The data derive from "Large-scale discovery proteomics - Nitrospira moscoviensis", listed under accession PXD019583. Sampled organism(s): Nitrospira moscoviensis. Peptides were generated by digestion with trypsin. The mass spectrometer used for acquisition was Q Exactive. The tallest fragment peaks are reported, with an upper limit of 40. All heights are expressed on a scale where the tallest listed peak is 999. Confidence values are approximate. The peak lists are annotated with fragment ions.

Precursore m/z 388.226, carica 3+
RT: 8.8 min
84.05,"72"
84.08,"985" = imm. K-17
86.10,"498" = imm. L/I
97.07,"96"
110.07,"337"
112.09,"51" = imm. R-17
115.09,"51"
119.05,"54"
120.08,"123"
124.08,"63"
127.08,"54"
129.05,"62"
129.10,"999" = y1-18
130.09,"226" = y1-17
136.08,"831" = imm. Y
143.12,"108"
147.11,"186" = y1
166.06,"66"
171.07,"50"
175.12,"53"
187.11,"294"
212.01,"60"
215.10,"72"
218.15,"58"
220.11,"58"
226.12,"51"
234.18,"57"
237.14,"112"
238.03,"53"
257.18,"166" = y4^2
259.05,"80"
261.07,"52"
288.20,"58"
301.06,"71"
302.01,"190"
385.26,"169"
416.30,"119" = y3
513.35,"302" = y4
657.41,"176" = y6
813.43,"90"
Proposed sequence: YKDVGSPLRK 90%
PTMs: none; Chemical formula: C52H87N15O15; Intensity explained: 63%; Bonds covered: 4 of 9; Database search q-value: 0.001; Source protein: Putative Peptidase S49, signal peptide peptidase SppA (NITMOv2_0360, A0A0K2G741); Residues the ladder does not order: Y1-V4, G5-S6, L8-R9